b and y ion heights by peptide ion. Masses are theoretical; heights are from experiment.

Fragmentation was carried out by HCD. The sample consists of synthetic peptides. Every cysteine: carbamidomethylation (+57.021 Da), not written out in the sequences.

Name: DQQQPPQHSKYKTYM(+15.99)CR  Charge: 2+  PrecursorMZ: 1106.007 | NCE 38
#1 175.119; 268 [y1]
#2 244.093; 999 [b2]
#3 335.150; 160 [y2]
#4 372.151; 680 [b3]
#5 500.210; 222 [b4]
#6 597.263; 52 [b5]
#7 695.324; 102 [y10^2+]
#8 746.296; 81 [y5]
#9 807.879; 209 [y12^2+]
#10 856.406; 683 [y13^2+]
#11 874.391; 81 [y6]
#12 959.433; 60 [b8]
#13 1037.454; 84 [y7]

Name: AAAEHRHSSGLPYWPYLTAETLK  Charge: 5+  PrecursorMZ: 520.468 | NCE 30
#1 143.081; 28 [b2]
#2 147.113; 143 [y1]
#3 260.197; 74 [y2]
#4 331.690; 18 [y6^2+]
#5 361.245; 114 [y3]
#6 474.226; 38 [b9^2+]
#7 490.287; 134 [y4]
#8 502.736; 427 [b10^2+]
#9 518.290; 111 [y9^2+]
#10 559.279; 999 [b11^2+]
#11 561.324; 260 [y5]
#12 607.805; 210 [b12^2+]
#13 636.321; 42 [b6]
#14 662.372; 403 [y6]
#15 689.337; 810 [b13^2+]
#16 775.456; 219 [y7]
#17 782.376; 274 [b14^2+]
#18 938.519; 75 [y8]
#19 1035.572; 140 [y9]
#20 1117.550; 82 [b11]

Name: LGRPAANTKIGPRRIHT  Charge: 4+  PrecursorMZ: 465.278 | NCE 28
#1 120.066; 200 [y1]
#2 171.113; 50 [b2]
#3 248.156; 64 [b5^2+]
#4 283.674; 76 [b6^2+]
#5 327.214; 40 [b3]
#6 340.696; 74 [b7^2+]
#7 391.219; 26 [b8^2+]
#8 393.575; 99 [y10^3+]
#9 418.746; 70 [y7^2+]
#10 431.590; 100 [y11^3+]
#11 455.267; 65 [b9^2+]
#12 455.269; 65 [y12^3+]
#13 475.288; 473 [y8^2+]
#14 495.304; 121 [b5]
#15 511.299; 98 [y14^3+]
#16 539.336; 234 [y9^2+]
#17 563.332; 54 [y15^3+]
#18 566.341; 219 [b6]
#19 582.340; 999 [y16^3+]
#20 589.859; 405 [y10^2+]
#21 646.881; 233 [y11^2+]
#22 680.384; 128 [b7]
#23 717.918; 31 [y13^2+]
#24 766.444; 43 [y14^2+]
#25 781.432; 36 [b8]